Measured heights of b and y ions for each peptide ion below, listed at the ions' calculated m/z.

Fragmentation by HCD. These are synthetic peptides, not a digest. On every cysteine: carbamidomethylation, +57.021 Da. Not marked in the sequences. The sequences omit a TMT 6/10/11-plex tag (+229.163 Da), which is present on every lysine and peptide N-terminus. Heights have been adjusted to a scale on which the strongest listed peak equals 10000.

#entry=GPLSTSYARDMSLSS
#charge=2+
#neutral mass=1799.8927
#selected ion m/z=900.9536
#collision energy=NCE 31
peak(193.082, 800) = y2
peak(287.192, 5000) = b1
peak(497.328, 3101) = b3
peak(581.825, 2400) = b9++
peak(584.361, 2200) = b4
peak(639.338, 10000) = b10++
peak(685.408, 1500) = b5
peak(704.858, 1200) = b11++
peak(748.374, 2700) = b12++
peak(772.440, 1200) = b6
peak(804.916, 6299) = b13++
peak(848.432, 7300) = b14++
peak(866.404, 800) = y8
peak(935.504, 2100) = b7
peak(1006.541, 1400) = b8
peak(1116.499, 1000) = y10
peak(1304.579, 1899) = y12
peak(1514.716, 1100) = y14

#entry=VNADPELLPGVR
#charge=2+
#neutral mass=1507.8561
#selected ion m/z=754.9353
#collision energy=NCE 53
peak(175.119, 9102) = y1
peak(274.187, 900) = y2
peak(329.239, 6899) = b1
peak(331.209, 700) = y3
peak(428.262, 4900) = y4
peak(443.282, 6099) = b2
peak(514.319, 2700) = b3
peak(541.346, 800) = y5
peak(629.346, 10000) = b4
peak(654.430, 1200) = y6
peak(726.398, 500) = b5
peak(783.472, 100) = y7
peak(855.441, 1300) = b6
peak(880.525, 2100) = y8

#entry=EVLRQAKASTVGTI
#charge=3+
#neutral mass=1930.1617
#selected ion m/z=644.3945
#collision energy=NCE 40
peak(132.102, 6201) = y1
peak(233.150, 5801) = y2
peak(290.171, 600) = y3
peak(364.237, 2900) = b4++
peak(428.266, 1000) = b5++
peak(458.281, 10000) = b2
peak(490.287, 400) = y5
peak(571.365, 3000) = b3
peak(642.414, 1200) = b7++
peak(677.932, 1300) = b8++
peak(680.909, 3000) = y11++
peak(721.448, 3000) = b9++
peak(727.466, 700) = b4
peak(737.451, 5298) = y12++
peak(771.972, 5801) = b10++
peak(821.506, 2600) = b11++
peak(850.017, 2300) = b12++
peak(926.562, 700) = b6
peak(1204.710, 500) = y10

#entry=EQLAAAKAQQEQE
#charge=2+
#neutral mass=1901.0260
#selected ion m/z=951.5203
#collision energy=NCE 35
peak(359.213, 10000) = b1
peak(487.271, 7798) = b2
peak(585.866, 4500) = b7++
peak(600.355, 6499) = b3
peak(621.385, 3899) = b8++
peak(671.393, 9702) = b4
peak(685.414, 6499) = b9++
peak(742.430, 6201) = b5
peak(749.443, 6699) = b10++
peak(813.467, 3601) = b6
peak(813.964, 7002) = b11++
peak(877.994, 4399) = b12++
peak(1089.574, 2300) = y7
peak(1160.611, 2800) = y8
peak(1231.648, 2600) = y9

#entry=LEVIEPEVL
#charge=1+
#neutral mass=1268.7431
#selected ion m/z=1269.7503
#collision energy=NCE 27
peak(343.254, 300) = b1
peak(457.266, 400) = y4
peak(472.297, 900) = b2
peak(571.365, 2100) = b3
peak(684.449, 3000) = b4
peak(813.492, 10000) = b5
peak(910.545, 200) = b6
peak(1039.587, 1000) = b7
peak(1138.656, 2000) = b8

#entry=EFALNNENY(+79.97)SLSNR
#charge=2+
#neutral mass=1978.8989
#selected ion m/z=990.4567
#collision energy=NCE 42
peak(175.119, 4600) = y1
peak(289.162, 1400) = y2
peak(359.213, 10000) = b1
peak(376.194, 1801) = y3
peak(489.278, 900) = y4
peak(506.281, 6499) = b2
peak(576.310, 1200) = y5
peak(577.318, 7300) = b3
peak(690.402, 2500) = b4
peak(804.445, 1700) = b5
peak(819.340, 500) = y6
peak(918.488, 800) = b6
peak(1047.531, 600) = b7
peak(1062.425, 200) = y8
peak(1161.574, 300) = b8
peak(1176.468, 200) = y9